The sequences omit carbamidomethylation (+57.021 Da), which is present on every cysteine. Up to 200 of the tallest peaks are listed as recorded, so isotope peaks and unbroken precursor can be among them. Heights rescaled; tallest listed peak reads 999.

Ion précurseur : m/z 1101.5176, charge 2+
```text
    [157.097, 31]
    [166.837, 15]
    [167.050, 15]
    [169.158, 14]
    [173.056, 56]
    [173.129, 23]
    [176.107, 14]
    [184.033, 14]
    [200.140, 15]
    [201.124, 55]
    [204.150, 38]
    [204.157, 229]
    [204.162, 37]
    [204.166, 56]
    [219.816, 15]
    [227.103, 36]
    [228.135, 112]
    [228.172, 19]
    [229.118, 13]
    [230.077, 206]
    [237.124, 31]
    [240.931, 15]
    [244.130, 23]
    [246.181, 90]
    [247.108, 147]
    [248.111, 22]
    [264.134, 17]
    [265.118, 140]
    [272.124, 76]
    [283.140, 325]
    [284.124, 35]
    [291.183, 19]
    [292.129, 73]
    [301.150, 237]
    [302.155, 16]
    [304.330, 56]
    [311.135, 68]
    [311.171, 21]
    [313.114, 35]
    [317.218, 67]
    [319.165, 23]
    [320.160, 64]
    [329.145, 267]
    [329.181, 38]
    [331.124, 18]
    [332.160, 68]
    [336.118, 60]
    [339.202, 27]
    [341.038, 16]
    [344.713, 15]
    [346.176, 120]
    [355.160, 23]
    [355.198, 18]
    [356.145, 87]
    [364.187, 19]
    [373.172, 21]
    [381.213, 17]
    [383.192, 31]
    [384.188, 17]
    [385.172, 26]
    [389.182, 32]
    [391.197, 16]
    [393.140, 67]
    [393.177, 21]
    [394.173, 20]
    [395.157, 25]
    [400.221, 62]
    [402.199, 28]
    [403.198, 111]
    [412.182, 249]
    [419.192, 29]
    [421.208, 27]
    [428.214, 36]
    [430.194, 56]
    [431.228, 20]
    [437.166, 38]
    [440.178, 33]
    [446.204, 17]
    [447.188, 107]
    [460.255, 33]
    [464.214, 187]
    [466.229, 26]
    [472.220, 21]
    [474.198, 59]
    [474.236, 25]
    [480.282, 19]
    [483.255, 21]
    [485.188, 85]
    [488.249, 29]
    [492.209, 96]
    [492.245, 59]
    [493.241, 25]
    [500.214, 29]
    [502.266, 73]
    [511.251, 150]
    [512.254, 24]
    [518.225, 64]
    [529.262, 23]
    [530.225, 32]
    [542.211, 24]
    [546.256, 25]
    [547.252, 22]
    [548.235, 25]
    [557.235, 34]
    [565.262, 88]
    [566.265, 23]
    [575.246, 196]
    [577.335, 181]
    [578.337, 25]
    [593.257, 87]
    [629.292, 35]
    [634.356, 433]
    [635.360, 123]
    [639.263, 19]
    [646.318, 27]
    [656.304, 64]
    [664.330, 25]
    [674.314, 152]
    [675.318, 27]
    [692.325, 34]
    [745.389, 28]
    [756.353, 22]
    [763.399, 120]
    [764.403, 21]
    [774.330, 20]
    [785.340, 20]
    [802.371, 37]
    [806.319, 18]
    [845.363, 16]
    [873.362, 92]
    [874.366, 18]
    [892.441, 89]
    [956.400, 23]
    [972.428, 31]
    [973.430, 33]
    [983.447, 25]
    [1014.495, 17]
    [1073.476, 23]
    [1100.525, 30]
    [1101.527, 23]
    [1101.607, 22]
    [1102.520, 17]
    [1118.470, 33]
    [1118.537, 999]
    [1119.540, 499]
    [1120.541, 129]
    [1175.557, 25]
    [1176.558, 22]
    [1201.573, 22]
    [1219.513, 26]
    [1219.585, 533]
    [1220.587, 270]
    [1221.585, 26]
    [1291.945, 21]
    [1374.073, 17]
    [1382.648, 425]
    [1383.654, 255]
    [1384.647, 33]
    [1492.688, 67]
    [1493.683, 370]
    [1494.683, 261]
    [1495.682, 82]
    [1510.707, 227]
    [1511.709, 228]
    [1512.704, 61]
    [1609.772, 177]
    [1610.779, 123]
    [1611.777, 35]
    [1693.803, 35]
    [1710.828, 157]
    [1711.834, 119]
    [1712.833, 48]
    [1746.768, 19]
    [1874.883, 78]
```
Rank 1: GDGVYTVQYTPEEEGPYAVK [confident]
Mods: none
Chemical formula: C99H144N22O35
Theoretical neutral mass: 2201.0164 Da
Error: +1.9 ppm
Share of listed intensity explained: 74%
Bond coverage: 16 of 19
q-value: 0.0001
Observed mass: 2201.021 Da
Order not shown by the fragments: G1-D2, P11-E12, V19-K20
Peak labels:
246.181  y2
317.218  y3
480.282  y4
577.335  y5
634.356  y6
763.399  y7
892.441  y8
1118.537  y10
1219.585  y11
1382.648  y12
1510.707  y13
1609.772  y14
1710.828  y15
173.056  b2
230.077  b3
329.145  b4
492.209  b5
593.257  b6
692.325  b7
983.447  b9
228.172  y2-H2O
745.389  y7-H2O
1201.573  y11-H2O
1492.688  y13-H2O
1493.683  y13-NH3
1693.803  y15-NH3
311.135  b4-H2O
474.198  b5-H2O
575.246  b6-H2O
674.314  b7-H2O
802.371  b8-H2O
301.150  a4
464.214  a5
565.262  a6
664.330  a7
157.097  internal GV
173.129  internal TV-CO
200.140  internal VQ-CO
201.124  internal TV
227.103  internal PE
228.135  internal VQ
237.124  internal YT-CO
247.108  internal YT-H2O
264.134  internal QY-CO
265.118  internal YT
272.124  internal DGV
284.124  internal EGP
292.129  internal QY
311.171  internal TVQ-H2O
320.160  internal GVY
329.181  internal TVQ
332.160  internal PYA
346.176  internal VYT-H2O
356.145  internal PEE
364.187  internal VYT
389.182  internal GPYA
391.197  internal VQY
393.177  internal QYT
421.208  internal GVYT
431.228  internal PYAV
447.188  internal EGPY
485.188  internal PEEE
492.245  internal YTVQ
542.211  internal PEEEG
639.263  internal PEEEGP
248.111  internal YT-H2O M+1
302.155  a4 M+1
566.265  a6 M+1
578.337  y5 M+1
635.360  y6 M+1
675.318  b7-H2O M+1
764.403  y7 M+1
1119.540  y10 M+1
1120.541  y10 M+2
1220.587  y11 M+1
1221.585  y11 M+2
1383.654  y12 M+1
1384.647  y12 M+2
1494.683  y13-NH3 M+1
1495.682  y13-NH3 M+2
1511.709  y13 M+1
1512.704  y13 M+2
1610.779  y14 M+1
1611.777  y14 M+2
1711.834  y15 M+1
1712.833  y15 M+2

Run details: Enzyme used for proteolysis: trypsin. What were the spectra measured on? Q Exactive.